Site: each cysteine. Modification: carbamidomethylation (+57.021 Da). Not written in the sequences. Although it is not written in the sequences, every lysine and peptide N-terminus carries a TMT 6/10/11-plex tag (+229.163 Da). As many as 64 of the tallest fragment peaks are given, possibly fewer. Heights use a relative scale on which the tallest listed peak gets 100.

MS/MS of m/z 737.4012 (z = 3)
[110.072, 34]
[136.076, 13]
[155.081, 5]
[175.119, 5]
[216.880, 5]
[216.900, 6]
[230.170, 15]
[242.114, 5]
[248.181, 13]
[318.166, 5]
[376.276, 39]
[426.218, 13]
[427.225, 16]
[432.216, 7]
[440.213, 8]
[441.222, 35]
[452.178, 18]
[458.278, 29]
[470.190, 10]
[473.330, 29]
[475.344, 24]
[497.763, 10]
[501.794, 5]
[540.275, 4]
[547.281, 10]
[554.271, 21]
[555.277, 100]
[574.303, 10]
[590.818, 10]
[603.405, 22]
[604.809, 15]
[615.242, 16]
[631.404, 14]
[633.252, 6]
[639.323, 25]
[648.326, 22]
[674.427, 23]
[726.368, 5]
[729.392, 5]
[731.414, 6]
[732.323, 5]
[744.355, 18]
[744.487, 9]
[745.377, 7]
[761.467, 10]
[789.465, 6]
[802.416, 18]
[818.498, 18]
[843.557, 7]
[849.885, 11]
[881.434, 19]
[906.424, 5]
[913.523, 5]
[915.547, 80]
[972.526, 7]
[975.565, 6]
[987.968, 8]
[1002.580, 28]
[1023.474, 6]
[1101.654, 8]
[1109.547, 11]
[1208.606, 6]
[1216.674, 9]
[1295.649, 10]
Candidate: TYFSH[+15.9949]IDVSPGSAQVK [long shot]
Measured neutral mass: 2209.182 Da
Fragment annotation: y(1) 376.276; y(2) 475.344; y(3) 603.405; y(5) 761.467; y(6) 818.498; y(7) 915.547; y(7)(2+) 458.278; y(8) 1002.580; y(8)(2+) 501.794; y(9) 1101.654; y(10) 1216.674; b(5) 881.434; b(5)(2+) 441.222; b(6)(2+) 497.763; b(7) 1109.547; b(7)(2+) 555.277; b(8) 1208.606; b(8)(2+) 604.809; b(9) 1295.649; b(9)(2+) 648.326; b(5)-H2O(2+) 432.216; b(9)-H2O(2+) 639.323; internal-PG 155.081; internal-SPG 242.114; internal-PGSAQV 540.275; imm H 110.072; imm Y 136.076; cleaved tag 230.170

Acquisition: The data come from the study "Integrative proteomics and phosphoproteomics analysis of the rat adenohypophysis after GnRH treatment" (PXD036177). The specimen is from Rattus norvegicus. Experimental condition: material: adenohypophysis; multiplexed conditions: negative control and GnRH (gonadorelin) treated. The enzyme used for digestion was trypsin. These are HCD spectra acquired on Q Exactive HF.